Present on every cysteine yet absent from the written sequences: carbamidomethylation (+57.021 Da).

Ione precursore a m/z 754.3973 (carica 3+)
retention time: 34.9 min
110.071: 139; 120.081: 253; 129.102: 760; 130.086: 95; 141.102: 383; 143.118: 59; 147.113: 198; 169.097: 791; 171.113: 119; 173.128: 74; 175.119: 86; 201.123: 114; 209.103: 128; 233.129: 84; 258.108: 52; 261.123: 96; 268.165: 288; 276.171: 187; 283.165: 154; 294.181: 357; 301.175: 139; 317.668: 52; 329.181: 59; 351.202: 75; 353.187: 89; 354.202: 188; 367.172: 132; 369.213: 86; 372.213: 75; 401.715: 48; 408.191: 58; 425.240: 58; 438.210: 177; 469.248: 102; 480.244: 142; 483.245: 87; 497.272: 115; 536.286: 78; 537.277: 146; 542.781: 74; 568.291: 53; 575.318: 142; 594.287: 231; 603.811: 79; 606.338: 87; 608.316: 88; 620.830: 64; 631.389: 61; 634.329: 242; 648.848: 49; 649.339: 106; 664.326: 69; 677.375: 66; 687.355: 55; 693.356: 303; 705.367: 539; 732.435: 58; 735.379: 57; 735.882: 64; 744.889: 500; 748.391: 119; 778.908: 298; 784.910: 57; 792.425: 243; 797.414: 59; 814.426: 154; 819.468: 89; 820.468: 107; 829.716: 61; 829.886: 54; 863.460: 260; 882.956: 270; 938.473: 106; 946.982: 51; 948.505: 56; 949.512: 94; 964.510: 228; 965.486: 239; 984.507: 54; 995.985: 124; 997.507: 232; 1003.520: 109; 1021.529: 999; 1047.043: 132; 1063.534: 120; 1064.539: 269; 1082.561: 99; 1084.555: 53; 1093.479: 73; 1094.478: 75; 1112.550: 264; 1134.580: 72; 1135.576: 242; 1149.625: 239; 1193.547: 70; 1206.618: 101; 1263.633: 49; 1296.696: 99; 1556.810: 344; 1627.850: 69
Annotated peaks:
147.113  y1 +K
294.181  y2 +F
480.244  y4 +GE
594.287  y5 +N
693.356  y6 +V
792.425  y7 +V
863.460  y8 +A
964.510  y9 +T
1021.529  y10 +G
1149.625  y11 +K
575.318  y11^2
1296.696  y12 +F
648.848  y12^2
1556.810  y14 +PY
778.908  y14^2
1627.850  y15 +A
814.426  y15^2
882.956  y16^2 +H
946.982  y17^2 +Q
997.507  y18^2 +T
1047.043  y19^2 +V
1082.561  y20^2 +A
169.097  b2 +PA
268.165  b3 +V
369.213  b4 +T
497.272  b5 +Q
634.329  b6 +H
317.668  b6^2
705.367  b7 +A
353.187  b7^2
401.715  b8^2 +P
965.486  b9 +Y
483.245  b9^2
1112.550  b10 +F
620.830  b11^2 +K
649.339  b12^2 +G
735.379  b14^2 +TA
784.910  b15^2 +V
984.507  b19^2
129.102  y1-H2O
130.086  y1-NH3
276.171  y2-H2O
1003.520  y10-H2O
938.473  y17-NH3^2
351.202  b4-H2O
687.355  b7-H2O
141.102  a2
606.338  a6
677.375  a7
1084.555  a10
748.391  precursor-H2O^3
143.118  AV-CO internal
171.113  AV internal
173.128  VT-CO internal
201.123  VT internal
209.103  HA internal
233.129  PY-CO internal
261.123  PY internal
329.181  VTQ internal
367.172  TQH internal
408.191  PYF internal
438.210  TQHA internal
536.286  PYFK internal
110.071  Imm-H
120.081  Imm-F
735.882  b14^2 M+1
Sequence: PAVTQHAPYFKGTAVVNGEFK (confidence 99%)
Calculated mass: 2260.1641 Da
Backbone bonds with an ion: 19 of 20
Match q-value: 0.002
Protein match: Thioredoxin-dependent peroxide reductase, mitochondrial (PRDX3, P30048)
Protein's organism: Homo sapiens
Precursor neutral mass: 2260.170 Da

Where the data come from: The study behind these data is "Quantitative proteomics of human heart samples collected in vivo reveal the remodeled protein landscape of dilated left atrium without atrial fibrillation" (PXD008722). The sample was obtained from Homo sapiens. Conditions of this sample: material: right atrium biopsy; clinical group: mitral valve regurgitation; fraction: 5. Proteins were digested with trypsin. For these measurements the instrument was Q Exactive and fragmentation was done by HCD.